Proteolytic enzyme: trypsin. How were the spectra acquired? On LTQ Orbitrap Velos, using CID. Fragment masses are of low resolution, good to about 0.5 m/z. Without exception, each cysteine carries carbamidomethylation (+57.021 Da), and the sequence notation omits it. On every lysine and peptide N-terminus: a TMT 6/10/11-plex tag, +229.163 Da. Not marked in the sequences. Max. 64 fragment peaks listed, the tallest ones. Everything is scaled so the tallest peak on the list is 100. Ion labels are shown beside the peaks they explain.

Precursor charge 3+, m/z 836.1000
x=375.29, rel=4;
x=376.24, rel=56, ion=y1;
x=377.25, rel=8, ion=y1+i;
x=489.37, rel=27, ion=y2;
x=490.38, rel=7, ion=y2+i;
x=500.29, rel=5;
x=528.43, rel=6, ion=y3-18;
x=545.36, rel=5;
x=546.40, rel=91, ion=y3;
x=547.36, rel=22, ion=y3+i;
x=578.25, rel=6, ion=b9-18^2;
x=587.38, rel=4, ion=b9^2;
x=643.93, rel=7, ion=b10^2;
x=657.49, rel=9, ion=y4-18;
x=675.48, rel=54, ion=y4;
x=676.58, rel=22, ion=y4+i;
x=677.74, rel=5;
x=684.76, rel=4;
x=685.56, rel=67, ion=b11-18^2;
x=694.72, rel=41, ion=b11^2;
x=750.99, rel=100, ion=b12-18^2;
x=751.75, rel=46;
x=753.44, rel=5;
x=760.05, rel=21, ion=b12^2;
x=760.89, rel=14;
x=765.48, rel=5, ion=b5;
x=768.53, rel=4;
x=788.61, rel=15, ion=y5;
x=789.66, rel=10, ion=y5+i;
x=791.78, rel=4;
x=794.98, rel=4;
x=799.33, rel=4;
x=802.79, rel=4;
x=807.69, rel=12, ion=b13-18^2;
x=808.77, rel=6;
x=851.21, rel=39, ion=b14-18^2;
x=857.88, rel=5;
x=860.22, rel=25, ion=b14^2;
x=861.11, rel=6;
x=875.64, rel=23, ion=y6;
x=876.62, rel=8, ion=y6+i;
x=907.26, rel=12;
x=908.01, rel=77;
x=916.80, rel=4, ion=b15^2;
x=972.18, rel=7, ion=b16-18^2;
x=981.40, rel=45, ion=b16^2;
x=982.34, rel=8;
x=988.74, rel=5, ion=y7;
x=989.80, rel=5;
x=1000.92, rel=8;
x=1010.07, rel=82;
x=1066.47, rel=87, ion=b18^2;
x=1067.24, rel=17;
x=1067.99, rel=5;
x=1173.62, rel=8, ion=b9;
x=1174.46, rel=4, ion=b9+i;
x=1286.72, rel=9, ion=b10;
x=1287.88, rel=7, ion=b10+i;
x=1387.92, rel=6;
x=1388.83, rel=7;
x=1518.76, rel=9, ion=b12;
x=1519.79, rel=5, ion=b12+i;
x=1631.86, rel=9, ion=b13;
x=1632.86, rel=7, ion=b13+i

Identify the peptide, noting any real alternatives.
GM[Oxidation]DTDTGSYLTMISLEGLK
Est. probability: 99%

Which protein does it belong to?
Urea transporter (PCAL00307_LOCUS14949, A0A7S4A030), residues 354 to 372 (not unique: other genes encoding it, 1).

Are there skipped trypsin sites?
Missed sites: 0.

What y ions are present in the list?
y1, y2, y3, y4, y5, y6 and y7.